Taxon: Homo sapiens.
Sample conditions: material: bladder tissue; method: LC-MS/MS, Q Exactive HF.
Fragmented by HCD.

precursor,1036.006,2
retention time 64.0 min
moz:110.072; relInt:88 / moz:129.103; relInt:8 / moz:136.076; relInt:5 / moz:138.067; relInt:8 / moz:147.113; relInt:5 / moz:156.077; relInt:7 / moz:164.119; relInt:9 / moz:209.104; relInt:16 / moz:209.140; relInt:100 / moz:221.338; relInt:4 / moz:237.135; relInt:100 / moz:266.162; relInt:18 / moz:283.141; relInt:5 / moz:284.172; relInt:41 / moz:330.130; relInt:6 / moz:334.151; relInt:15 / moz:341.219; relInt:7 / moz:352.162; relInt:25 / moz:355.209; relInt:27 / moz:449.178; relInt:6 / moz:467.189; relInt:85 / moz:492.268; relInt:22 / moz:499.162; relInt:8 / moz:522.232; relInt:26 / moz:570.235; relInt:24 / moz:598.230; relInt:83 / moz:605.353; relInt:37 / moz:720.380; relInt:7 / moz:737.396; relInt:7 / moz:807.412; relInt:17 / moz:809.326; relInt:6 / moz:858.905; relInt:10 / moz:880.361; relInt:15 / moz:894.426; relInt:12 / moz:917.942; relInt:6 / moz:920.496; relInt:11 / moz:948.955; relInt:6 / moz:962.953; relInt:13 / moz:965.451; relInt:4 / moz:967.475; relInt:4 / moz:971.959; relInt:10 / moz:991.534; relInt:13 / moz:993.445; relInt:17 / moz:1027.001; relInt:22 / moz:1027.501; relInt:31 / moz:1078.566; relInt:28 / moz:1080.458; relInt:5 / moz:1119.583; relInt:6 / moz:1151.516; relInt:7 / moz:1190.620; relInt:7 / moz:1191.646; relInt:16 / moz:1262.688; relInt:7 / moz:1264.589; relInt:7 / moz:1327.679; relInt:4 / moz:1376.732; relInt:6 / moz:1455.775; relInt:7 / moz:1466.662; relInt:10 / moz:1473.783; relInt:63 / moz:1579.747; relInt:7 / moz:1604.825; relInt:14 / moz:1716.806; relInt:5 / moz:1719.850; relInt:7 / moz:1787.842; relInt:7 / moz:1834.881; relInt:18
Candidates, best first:
1. HVDDMPNALSALSDLHAHK (high, 99%)
Modified residues: none; Calculated monoisotopic mass: 2069.9953 Da; Backbone bonds with an ion: 18 of 18; Protein match: Hemoglobin subunit alpha (HBA1, P69905); Location: 73-91; Taxon: Homo sapiens
Labelled peaks: 110.072 = immonium H | 129.103 = y1-H2O | 147.113 = y1 | 209.104 = HA internal | 209.140 = a2 | 237.135 = b2 | 266.162 = y2-H2O | 283.141 = PNA internal | 284.172 = y2 | 330.130 = VDD internal | 334.151 = b3-H2O | 352.162 = b3 | 355.209 = y3 | 449.178 = b4-H2O | 467.189 = b4 | 492.268 = y4 | 570.235 = a5 | 598.230 = b5 | 605.353 = y5 | 720.380 = y6 | 737.396 = y14²⁺ | 807.412 = y7 | 809.326 = b7 | 858.905 = b16²⁺ | 880.361 = b8 | 894.426 = b17²⁺ | 917.942 = y17²⁺ | 920.496 = y8 | 962.953 = b18²⁺ | 965.451 = a9 | 967.475 = y18²⁺ | 991.534 = y9 | 993.445 = b9 | 1027.001 = parent-H2O²⁺ | 1027.501 = parent-NH3²⁺ | 1078.566 = y10 | 1151.516 = b11 | 1191.646 = y11 | 1262.688 = y12 | 1376.732 = y13 | 1455.775 = y14-H2O | 1466.662 = b14 | 1473.783 = y14 | 1579.747 = b15 | 1604.825 = y15 | 1716.806 = b16 | 1719.850 = y16 | 1787.842 = b17 | 1834.881 = y17